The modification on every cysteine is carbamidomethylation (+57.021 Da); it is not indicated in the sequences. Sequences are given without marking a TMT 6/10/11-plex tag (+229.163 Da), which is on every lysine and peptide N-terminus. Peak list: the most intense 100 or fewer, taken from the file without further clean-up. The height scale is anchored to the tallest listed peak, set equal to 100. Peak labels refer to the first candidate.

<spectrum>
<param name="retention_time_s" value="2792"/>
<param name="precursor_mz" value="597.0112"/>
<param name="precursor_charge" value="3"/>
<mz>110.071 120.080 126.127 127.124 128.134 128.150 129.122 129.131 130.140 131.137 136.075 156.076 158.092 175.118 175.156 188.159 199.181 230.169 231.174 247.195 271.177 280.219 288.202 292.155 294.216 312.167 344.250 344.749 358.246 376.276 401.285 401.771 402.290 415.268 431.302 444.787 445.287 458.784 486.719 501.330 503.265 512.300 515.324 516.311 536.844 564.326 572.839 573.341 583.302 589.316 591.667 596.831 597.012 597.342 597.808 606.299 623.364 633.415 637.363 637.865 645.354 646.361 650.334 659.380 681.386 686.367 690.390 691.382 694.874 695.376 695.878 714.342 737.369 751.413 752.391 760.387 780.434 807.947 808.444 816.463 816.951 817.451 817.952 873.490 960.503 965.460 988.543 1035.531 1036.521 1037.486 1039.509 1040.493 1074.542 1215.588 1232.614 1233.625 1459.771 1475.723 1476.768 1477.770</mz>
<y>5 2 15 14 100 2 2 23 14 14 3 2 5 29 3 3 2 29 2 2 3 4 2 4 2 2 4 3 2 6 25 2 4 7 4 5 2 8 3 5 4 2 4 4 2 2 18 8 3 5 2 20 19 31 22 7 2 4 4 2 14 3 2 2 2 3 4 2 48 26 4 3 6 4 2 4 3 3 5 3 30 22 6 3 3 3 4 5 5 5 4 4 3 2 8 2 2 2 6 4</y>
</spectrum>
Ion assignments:
* 175.118 = y1
* 288.202 = y2
* 401.285 = y3
* 516.311 = y4
* 645.354 = y5
* 760.387 = y6
* 960.503 = y8
* 1074.542 = y9
* 294.216 = b1++
* 358.246 = b2++
* 415.268 = b3++
* 458.784 = b4++
* 515.324 = b5++
* 572.839 = b6++
* 637.363 = b7++
* 694.874 = b8++
* 751.413 = b9++
* 807.947 = b10++
* 158.092 = y1-NH3
* 271.177 = y2-NH3
* 564.326 = b6-NH3++
* 686.367 = b8-NH3++
* 597.012 = p+++
* 230.169 = tag ion
* 126.127 = reporter ion
* 127.124 = reporter ion
* 128.134 = reporter ion
* 129.131 = reporter ion
* 130.140 = reporter ion
* 131.137 = reporter ion
* 231.174 = tag ion isotope
* 402.290 = y3 isotope
* 573.341 = b6++ isotope
* 597.342 = p+++ isotope
* 637.865 = b7++ isotope
* 646.361 = y5 isotope
* 695.376 = b8++ isotope
* 695.878 = b8++ 2nd isotope
* 808.444 = b10++ isotope
Peptide candidates: {"KQNSLDEDLIR": "99%"}
PTMs: only the fixed ones | Formula: C71[13C]8H135N19[15N]2O25 | Calculated monoisotopic mass: 1788.0147 Da | Precursor mass error: -1.6 ppm | Bond coverage: 10 of 10 | Protein match: Ubiquitin-like modifier-activating enzyme 1 (Uba1, Q02053) | Position in protein: 374-384 | Precursor neutral mass: 1788.012 Da | Order not shown by the fragments: none

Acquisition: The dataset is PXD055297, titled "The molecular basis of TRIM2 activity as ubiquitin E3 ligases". The study covers Homo sapiens and Mus musculus. Sample details: method: TMT isobaric labelling, high pH reversed-phase fractionation, nanoLC-MS/MS DDA; fraction: fraction 10. Proteins were subjected to digestion with trypsin. The fragments were produced by HCD.